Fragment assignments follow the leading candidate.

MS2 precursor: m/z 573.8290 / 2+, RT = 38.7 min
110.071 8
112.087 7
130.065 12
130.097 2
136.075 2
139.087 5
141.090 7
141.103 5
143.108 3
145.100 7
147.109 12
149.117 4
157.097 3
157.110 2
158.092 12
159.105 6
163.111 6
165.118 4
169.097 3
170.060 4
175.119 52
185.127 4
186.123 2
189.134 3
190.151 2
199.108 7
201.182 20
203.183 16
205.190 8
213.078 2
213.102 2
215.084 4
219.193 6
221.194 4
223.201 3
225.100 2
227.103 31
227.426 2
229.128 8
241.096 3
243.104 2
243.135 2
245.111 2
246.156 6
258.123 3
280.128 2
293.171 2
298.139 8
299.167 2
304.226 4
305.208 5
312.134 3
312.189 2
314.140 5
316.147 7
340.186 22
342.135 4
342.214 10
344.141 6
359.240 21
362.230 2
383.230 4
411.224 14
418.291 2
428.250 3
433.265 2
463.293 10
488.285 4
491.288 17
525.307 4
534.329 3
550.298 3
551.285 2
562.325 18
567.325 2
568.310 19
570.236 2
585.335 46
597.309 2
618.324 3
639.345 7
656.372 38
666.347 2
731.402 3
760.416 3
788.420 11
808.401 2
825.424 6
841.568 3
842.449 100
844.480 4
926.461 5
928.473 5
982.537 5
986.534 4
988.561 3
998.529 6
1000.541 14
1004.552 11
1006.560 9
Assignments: y1 = 175.119 | y2 = 246.156 | y3 = 359.240 | y4 = 488.285 | y5 = 585.335 | y5 2+ = 293.171 | y6 = 656.372 | b1 = 491.288 | b2 = 562.325 | b4 = 788.420 | y1-H2O = 157.110 | y1-NH3 = 158.092 | y2-NH3 = 229.128 | y3-NH3 = 342.214 | y5-H2O = 567.325 | y5-NH3 = 568.310 | y6-NH3 = 639.345 | a1 = 463.293 | a2 = 534.329 | internal APE-H2O = 280.128 | internal APE = 298.139 | internal PEL = 340.186 | internal APEL = 411.224 | immonium R-NH3 = 112.087
Likeliest peptide: [+304.2054]-WAPELAR
Estimated probability: 0.99
Modifications: an iTRAQ 8-plex tag on the N-terminus
Error: -5.7 ppm
Matched intensity: 42%

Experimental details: Origin (species): Capra hircus. Digestion was done with trypsin. Run on Q Exactive HF.